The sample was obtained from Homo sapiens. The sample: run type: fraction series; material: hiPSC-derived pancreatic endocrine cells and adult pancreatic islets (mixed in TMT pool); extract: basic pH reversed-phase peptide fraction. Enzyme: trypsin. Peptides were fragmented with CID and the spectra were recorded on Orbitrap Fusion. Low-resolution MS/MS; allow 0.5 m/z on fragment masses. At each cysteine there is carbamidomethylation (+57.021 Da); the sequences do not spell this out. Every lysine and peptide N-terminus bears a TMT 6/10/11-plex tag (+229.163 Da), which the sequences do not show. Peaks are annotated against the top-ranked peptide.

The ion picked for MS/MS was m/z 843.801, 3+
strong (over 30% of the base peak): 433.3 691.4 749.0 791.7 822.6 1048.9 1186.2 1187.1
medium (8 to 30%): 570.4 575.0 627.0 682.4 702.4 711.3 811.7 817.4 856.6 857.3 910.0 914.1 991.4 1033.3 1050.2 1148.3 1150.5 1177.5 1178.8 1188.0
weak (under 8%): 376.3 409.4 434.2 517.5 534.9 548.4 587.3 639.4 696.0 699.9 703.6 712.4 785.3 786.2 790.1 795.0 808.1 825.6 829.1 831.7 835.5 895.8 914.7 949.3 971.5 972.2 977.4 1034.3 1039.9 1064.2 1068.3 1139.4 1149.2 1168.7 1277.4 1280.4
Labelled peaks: 376.3 = y1 +K, 433.3 = y2 +G, 548.4 = y3 +D, 711.3 = y4 +Y, 534.9 = y5++ +K, 570.4 = y6++ +A, 627.0 = y7++ +I, 691.4 = y8++ +E, 749.0 = y9++ +D, 856.6 = y11++ +TD, 587.3 = b1 +K, 702.4 = b2 +D, 817.4 = b3 +D, 575.0 = b6++ +TDD, 1277.4 = b7 +E, 639.4 = b7++, 696.0 = b8++ +I, 910.0 = b10++ +AK, 991.4 = b11++ +Y, 1048.9 = b12++ +D, 682.4 = y8-H2O++, 434.2 = y2 isotope, 712.4 = y4 isotope
Shortlist:
#1 KDDTDDEIAKYDGK	99%
Modified residues: only the fixed ones
Formula: C99[13C]16H185N21[15N]4O37
Calculated mass: 2528.3781 Da
Share of listed intensity explained: 46%
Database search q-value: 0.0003
Protein: Calnexin (CANX, P27824)
Position in protein: 90-103
Protein's organism: Homo sapiens
Observed mass: 2528.381 Da
Residues the ladder does not order: T4-D5